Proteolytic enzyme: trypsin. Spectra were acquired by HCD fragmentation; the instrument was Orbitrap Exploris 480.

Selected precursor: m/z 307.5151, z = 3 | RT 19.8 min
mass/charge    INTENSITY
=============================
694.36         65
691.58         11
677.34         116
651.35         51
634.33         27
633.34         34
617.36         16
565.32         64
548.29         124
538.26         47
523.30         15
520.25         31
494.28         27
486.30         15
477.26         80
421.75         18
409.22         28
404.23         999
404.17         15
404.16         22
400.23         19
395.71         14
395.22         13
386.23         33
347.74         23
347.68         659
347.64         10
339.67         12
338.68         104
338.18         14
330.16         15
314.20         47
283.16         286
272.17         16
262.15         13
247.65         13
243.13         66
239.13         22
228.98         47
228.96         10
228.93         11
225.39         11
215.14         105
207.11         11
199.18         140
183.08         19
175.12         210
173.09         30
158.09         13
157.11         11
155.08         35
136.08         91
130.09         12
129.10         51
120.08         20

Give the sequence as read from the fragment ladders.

The precursor, m/z 307.5151 with charge state 3+, has neutral mass 919.523 Da.

Start at 19.018 (water plus a proton) and follow the y series from the C-terminus:
y1 175.12: +156.10 = R
y3 494.28: +319.16 = a gap (could be R + Y, in either order)
y4 565.32: +71.04 = A
y5 694.36: +129.04 = E
The whole peptide (MH+) lies 226.17 above the last y ion, matching maybe L/I + L/I

Combined: [226.17 Da]EA[319.16 Da]R. These steps give only the mass of each gap.

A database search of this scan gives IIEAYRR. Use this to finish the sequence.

226.17 = II (calculated 226.168)
319.16 = YR (calculated 319.164)
Total: 919.524 Da calculated, 919.523 Da from the precursor.

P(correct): 0.98
Peak labels:
175.12  y1 +R
494.28  y3 +YR
247.65  y3 2+
565.32  y4 +A
283.16  y4 2+
694.36  y5 +E
347.68  y5 2+
404.23  y6 2+ +I
157.11  y1-H2O
158.09  y1-NH3
314.20  y2-NH3
477.26  y3-NH3
239.13  y3-NH3 2+
548.29  y4-NH3
677.34  y5-NH3
338.68  y5-H2O 2+
395.71  y6-NH3 2+
199.18  a2
215.14  internal IE-CO
243.13  internal IE
520.25  internal EAYR
136.08  imm Y